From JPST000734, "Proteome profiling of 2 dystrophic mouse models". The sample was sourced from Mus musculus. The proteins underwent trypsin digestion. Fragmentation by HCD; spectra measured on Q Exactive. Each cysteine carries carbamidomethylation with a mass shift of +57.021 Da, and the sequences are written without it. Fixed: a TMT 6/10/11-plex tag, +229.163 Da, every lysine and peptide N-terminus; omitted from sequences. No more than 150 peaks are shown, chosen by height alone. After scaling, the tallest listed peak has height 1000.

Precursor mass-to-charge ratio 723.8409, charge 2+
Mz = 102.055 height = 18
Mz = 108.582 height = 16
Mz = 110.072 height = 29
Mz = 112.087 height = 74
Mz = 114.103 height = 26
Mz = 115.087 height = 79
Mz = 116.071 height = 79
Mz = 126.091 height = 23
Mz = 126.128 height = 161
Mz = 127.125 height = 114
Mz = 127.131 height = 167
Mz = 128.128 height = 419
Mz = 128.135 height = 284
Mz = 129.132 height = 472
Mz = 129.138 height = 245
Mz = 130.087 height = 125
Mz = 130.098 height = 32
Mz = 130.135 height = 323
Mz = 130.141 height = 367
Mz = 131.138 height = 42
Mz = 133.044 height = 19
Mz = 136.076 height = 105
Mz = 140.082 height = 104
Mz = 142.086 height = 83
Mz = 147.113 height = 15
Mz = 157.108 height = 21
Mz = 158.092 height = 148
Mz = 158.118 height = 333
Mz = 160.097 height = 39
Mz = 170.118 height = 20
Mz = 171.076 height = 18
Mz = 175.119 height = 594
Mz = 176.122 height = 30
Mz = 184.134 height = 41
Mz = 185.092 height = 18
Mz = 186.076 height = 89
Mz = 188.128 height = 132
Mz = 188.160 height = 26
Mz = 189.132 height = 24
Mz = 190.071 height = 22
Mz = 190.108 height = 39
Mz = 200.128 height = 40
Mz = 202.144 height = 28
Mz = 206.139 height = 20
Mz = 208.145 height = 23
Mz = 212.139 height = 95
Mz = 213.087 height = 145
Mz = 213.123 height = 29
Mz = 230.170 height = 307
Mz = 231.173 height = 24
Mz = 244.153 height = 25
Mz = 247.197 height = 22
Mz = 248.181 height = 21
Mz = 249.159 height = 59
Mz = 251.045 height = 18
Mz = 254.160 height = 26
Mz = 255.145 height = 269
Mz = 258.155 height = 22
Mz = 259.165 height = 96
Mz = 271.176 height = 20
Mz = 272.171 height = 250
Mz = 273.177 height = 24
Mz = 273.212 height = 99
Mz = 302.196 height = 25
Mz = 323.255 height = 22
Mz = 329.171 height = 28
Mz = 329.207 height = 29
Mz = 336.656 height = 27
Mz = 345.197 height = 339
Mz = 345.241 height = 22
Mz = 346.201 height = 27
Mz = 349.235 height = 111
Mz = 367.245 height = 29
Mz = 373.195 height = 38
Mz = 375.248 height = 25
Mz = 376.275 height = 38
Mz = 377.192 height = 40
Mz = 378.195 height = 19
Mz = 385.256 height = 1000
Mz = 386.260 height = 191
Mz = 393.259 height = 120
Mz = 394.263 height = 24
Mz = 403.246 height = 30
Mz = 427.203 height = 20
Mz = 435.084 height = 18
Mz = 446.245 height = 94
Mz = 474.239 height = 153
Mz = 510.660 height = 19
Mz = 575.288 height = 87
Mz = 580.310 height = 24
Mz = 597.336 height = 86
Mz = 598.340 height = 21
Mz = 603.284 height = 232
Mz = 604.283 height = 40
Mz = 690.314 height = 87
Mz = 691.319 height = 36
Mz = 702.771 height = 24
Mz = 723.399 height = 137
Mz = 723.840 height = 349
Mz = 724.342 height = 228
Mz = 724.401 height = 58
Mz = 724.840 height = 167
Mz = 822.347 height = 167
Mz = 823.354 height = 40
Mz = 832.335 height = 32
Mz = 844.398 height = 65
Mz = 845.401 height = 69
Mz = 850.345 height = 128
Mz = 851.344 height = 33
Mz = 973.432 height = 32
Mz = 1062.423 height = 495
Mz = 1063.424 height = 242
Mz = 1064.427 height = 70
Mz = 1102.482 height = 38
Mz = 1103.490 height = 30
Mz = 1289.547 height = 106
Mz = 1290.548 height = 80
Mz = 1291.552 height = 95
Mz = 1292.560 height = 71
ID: DEESCPDLPR
Match confidence: very high, 99%
PTMs: only the fixed ones
Chemical formula: C56[13C]4H96N15[15N]O23S
Theoretical neutral mass: 1445.6659 Da
Error: +0.9 ppm
Intensity explained: 73%
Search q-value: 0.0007
Protein: Collagen alpha-1(XIV) chain (Col14a1, Q80X19)
Taxon: Mus musculus
Interpreted peaks:
102.055 → immonium E
112.087 → immonium R-NH3
126.128 → reporter
127.125 → reporter
127.131 → reporter
128.128 → reporter
128.135 → reporter
129.132 → reporter
129.138 → reporter
130.135 → reporter
130.141 → reporter
131.138 → reporter
133.044 → immonium C(cam)
157.108 → y1-H2O
158.092 → y1-NH3
175.119 → y1
176.122 → y1 M+1
185.092 → internal PD-CO
213.087 → internal PD
230.170 → intact tag
231.173 → intact tag M+1
254.160 → y2-H2O
255.145 → y2-NH3
272.171 → y2
273.177 → y2 M+1
345.197 → b1
346.201 → b1 M+1
367.245 → y3-H2O
385.256 → y3
386.260 → y3 M+1
446.245 → a2
474.239 → b2
575.288 → a3
580.310 → y5-NH3
597.336 → y5
598.340 → y5 M+1
603.284 → b3
604.283 → b3 M+1
690.314 → b4
691.319 → b4 M+1
723.840 → precursor++
724.342 → precursor++ M+1
724.840 → precursor++ M+2
822.347 → a5
823.354 → a5 M+1
832.335 → b5-H2O
844.398 → y7
845.401 → y7 M+1
850.345 → b5
851.344 → b5 M+1
973.432 → y8
1062.423 → b7
1063.424 → b7 M+1
1064.427 → b7 M+2
1102.482 → y9
1103.490 → y9 M+1